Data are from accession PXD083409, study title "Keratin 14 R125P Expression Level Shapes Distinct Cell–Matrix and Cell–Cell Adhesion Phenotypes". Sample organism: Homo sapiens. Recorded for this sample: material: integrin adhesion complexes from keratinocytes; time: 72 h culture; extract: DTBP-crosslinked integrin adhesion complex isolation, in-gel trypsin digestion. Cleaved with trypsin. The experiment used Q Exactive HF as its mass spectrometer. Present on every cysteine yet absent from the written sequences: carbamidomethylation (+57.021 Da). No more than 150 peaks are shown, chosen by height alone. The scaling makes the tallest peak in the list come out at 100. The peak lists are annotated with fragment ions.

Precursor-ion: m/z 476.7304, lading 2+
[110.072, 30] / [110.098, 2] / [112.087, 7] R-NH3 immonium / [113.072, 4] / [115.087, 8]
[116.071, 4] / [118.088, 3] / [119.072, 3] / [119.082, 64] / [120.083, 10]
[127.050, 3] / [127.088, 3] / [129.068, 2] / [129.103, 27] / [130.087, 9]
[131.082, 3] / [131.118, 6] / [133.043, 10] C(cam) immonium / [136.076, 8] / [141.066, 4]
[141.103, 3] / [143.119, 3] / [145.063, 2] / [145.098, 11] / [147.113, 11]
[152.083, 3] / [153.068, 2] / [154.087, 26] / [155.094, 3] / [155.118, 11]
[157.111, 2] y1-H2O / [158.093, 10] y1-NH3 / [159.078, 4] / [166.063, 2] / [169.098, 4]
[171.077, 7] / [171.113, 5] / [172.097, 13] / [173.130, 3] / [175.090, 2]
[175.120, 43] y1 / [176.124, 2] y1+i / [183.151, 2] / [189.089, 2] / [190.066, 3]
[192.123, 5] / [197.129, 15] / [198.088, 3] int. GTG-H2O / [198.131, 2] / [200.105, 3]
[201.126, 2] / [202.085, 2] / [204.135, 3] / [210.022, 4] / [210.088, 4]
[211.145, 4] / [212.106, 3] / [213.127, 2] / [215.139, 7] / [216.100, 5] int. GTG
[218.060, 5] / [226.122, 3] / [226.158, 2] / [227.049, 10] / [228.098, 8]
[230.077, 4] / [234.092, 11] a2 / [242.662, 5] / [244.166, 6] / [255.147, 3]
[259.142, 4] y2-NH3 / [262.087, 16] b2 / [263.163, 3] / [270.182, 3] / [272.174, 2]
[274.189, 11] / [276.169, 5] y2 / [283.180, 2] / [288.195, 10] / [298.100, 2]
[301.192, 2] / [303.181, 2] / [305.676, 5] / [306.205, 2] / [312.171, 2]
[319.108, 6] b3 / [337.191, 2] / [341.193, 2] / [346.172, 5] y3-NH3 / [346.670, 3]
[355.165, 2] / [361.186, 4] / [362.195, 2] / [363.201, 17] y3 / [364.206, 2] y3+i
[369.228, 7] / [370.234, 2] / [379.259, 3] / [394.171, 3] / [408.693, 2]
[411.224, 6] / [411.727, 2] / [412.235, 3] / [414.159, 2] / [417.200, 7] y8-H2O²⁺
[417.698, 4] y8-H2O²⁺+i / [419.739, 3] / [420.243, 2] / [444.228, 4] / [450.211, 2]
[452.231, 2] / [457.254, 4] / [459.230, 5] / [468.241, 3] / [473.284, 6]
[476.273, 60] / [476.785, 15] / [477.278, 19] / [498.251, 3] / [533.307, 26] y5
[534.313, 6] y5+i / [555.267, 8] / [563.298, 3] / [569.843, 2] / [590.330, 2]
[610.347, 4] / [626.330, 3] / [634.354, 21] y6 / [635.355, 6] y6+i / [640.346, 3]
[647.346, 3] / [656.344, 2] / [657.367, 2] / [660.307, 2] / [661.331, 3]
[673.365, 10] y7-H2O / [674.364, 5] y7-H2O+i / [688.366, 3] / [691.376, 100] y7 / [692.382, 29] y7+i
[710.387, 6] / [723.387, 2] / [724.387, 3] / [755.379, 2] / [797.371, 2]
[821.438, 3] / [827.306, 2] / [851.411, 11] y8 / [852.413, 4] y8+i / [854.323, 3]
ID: TCGTGISTR
Assignment confidence: firm, 99%
Also possible: none found
Modified residues: only the fixed ones; Molecular formula: C36H65N13O15S; Mass error: +2.0 ppm; Backbone bonds with an ion: 7 of 8; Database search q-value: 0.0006; Protein: CCN family member 1 (CCN1, O00622); Location: 242-250; Neutral mass: 951.446 Da; Residues the ladder does not order: G5-I6